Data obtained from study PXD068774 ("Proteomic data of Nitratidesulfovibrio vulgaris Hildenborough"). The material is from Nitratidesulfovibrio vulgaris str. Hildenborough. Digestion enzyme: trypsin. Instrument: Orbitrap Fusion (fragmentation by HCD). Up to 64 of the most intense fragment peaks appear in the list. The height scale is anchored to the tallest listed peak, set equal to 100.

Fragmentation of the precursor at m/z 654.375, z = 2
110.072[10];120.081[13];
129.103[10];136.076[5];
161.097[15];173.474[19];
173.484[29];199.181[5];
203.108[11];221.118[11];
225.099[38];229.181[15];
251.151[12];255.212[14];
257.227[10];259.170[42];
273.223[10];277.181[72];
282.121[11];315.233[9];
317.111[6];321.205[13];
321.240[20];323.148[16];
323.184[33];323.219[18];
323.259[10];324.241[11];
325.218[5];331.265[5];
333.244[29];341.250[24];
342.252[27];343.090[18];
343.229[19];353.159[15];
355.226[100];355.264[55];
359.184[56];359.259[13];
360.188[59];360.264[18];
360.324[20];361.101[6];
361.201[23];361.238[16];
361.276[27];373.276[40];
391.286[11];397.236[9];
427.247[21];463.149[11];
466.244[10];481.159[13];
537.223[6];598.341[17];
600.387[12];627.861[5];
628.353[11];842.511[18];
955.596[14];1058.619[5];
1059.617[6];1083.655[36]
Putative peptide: SHGAILEGLAALR
Estimated confidence: probable, 90%
Elemental formula: C57H98N18O17
Theoretical neutral mass: 1306.7357 Da
Bonds covered: 5 of 12
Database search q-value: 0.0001
Taxon: Nitratidesulfovibrio vulgaris
Precursor neutral mass: 1306.735 Da
Order not fixed by the main ion series: S1-H2, L6-E7, G8-R13
Fragment ions: 600.387 y6+, 842.511 y8+, 955.596 y9+, 1083.655 y11+, 225.099 b2+, 282.121 b3+, 353.159 b4+, 466.244 b5+, 110.072 H immonium